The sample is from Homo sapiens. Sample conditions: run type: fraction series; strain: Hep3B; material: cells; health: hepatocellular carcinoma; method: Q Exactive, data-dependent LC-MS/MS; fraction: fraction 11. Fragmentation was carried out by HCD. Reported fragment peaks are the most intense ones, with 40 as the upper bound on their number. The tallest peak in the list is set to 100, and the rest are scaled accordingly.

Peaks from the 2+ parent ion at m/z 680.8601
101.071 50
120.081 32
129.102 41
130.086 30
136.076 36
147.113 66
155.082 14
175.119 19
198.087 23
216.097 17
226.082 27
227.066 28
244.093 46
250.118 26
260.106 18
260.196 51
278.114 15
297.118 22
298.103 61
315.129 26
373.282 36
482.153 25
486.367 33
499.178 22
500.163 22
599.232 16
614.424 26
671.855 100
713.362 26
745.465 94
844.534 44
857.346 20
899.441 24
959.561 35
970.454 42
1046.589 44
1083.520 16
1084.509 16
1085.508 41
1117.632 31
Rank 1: QDASDVMQLLLK (confidence 0.99)
Formula: C58H101N15O20S | Calculated monoisotopic mass: 1359.7068 Da | Explained intensity: 76% | Cleavages seen: 10 of 11 | From protein: Importin-5 (IPO5, O00410) | Species: Homo sapiens | Observed mass: 1359.706 Da | Order not fixed by the main ion series: Q1-D2
Peak annotations: 101.07 [a_1], 129.10 [y_1-H2O], 130.09 [y_1-NH3], 147.11 [y_1], 216.10 [a_2], 226.08 [b_2-H2O], 227.07 [b_2-NH3], 244.09 [b_2], 260.11 [MQ internal], 260.20 [y_2], 297.12 [b_3-H2O], 298.10 [b_3-NH3], 315.13 [b_3], 373.28 [y_3], 486.37 [y_4], 499.18 [b_5-H2O], 500.16 [b_5-NH3], 599.23 [b_6-NH3], 614.42 [y_5], 671.86 [parent-H2O++], 745.47 [y_6], 844.53 [y_7], 857.35 [b_8-H2O], 959.56 [y_8], 1046.59 [y_9], 1083.52 [b_10-H2O], 1084.51 [b_10-NH3], 1117.63 [y_10]